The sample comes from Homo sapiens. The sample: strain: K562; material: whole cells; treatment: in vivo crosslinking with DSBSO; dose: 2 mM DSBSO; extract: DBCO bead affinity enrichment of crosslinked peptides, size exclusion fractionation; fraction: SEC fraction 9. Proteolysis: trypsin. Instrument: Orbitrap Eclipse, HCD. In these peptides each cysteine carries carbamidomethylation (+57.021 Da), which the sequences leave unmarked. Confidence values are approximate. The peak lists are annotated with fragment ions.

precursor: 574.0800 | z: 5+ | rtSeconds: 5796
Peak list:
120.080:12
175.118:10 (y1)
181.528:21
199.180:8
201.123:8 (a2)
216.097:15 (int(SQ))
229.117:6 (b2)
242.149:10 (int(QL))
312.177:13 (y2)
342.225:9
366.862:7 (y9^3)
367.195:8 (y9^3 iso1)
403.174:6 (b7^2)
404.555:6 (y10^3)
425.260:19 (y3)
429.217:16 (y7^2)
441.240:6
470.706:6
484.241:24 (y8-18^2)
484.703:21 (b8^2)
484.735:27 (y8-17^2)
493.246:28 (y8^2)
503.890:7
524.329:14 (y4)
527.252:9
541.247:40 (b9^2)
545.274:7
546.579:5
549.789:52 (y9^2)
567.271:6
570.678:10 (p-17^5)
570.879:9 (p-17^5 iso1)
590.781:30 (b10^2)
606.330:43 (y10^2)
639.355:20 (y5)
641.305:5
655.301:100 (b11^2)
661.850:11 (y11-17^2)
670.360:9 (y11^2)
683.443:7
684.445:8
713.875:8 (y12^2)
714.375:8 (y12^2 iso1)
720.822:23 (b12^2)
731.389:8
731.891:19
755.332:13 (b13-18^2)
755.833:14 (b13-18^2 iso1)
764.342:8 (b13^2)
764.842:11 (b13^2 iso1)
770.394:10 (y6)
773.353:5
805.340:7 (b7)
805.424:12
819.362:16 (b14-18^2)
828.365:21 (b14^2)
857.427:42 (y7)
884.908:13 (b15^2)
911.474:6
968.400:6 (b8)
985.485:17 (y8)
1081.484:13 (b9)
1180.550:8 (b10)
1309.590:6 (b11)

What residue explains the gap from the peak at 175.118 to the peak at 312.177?
The step is 137.059; histidine (H) has residue mass 137.059 and matches it.

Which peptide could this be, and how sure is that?
* DLAHCHAYLVEMSQLLQSMDVLHR, very high

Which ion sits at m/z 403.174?
m/z 403.174: b7^2, the first 7 residues (DLAHCHA), charge 2+.

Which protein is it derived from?
Oxysterol-binding protein-related protein 3 (OSBPL3, Q9H4L5), residues 225 to 248.

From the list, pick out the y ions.
y1, y2, y3, y4, y5, y6, y7, y8, y9, y10, y11 and y12.